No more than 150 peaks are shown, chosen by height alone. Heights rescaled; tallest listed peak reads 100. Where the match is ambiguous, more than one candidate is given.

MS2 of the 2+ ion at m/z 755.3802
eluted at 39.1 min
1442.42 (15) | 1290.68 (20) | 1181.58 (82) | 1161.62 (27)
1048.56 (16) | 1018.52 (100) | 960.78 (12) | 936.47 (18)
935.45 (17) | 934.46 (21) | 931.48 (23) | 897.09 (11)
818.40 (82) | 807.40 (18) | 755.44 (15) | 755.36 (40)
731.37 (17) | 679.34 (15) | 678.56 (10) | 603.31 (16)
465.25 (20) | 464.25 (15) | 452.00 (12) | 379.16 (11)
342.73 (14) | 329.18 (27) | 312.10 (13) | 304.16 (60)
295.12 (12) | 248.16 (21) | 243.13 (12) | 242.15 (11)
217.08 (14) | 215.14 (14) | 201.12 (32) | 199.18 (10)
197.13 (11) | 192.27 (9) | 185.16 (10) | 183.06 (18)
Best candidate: SIQYSISQAIDER, 0.99
Modified residues: none; Monoisotopic mass: 1508.7471 Da; Mass error: -0.8 ppm; Share of listed intensity explained: 49%; Source protein: Endonuclease MutS2 (mutS2, Q8KFJ2); Location: 133-145; Protein's organism: Chlorobaculum tepidum; Order taken from the database: S1-I2, A9-D11, E12-R13
Assigned peaks:
b2: 201.12
IQ internal: 242.15
y2: 304.16
b3: 329.18
y5: 603.31
y6: 731.37
y7: 818.40
y8: 931.48
y9: 1018.52
y10: 1181.58

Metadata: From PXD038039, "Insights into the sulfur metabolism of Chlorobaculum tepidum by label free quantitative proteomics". Species of origin: Chlorobaculum tepidum TLS. Sample conditions: material: extracellular sulfur globules; time: 40 hours post incubation. Digestion enzyme: trypsin. Fragmentation = HCD.